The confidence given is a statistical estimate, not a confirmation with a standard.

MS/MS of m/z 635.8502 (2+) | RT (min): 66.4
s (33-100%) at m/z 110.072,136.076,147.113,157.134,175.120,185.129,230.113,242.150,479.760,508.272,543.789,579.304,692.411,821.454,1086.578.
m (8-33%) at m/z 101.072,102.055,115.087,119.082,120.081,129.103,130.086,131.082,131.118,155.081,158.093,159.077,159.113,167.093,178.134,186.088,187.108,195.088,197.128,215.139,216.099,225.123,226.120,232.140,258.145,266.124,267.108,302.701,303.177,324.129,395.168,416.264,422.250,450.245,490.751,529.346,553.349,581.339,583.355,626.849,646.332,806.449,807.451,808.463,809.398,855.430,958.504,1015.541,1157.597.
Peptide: IAAGHEYLLAGR 99%
Mods: none
Theoretical neutral mass: 1269.6830 Da
Precursor mass error: +2.3 ppm
Intensity explained: 68%
Bond coverage: 11 of 11
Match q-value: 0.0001
Source protein: Putative metalloproteinase inhibitor tag-225 (tag-225, Q21265)
Location: 100-111
Observed mass: 1269.686 Da
Stretches of unproven order: none
Matched peaks:
mz,ion
102.055,Imm-E
110.072,Imm-H
136.076,Imm-Y
157.134,a2
158.093,y1-NH3
167.093,int(GH-CO)
175.120,y1
185.129,b2
195.088,int(GH)
232.140,y2
242.150,int(LAG)
266.124,int(AGH)
267.108,int(HE)
303.177,y3
324.129,int(GHE)
395.168,int(AGHE)
416.264,y4
422.250,a5
450.245,b5
479.760,y8²⁺
508.272,y9²⁺
529.346,y5
543.789,y10²⁺
579.304,y11²⁺
626.849,parent-H2O²⁺
692.411,y6
821.454,y7
855.430,b8
958.504,y8
1015.541,y9
1086.578,y10
1157.597,y11

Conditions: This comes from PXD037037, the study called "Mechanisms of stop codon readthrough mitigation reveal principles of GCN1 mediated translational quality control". Organisms in this study: Caenorhabditis elegans and Homo sapiens. Protein digestion was performed with trypsin. The instrument in this experiment was Q Exactive HF; ions were fragmented by HCD.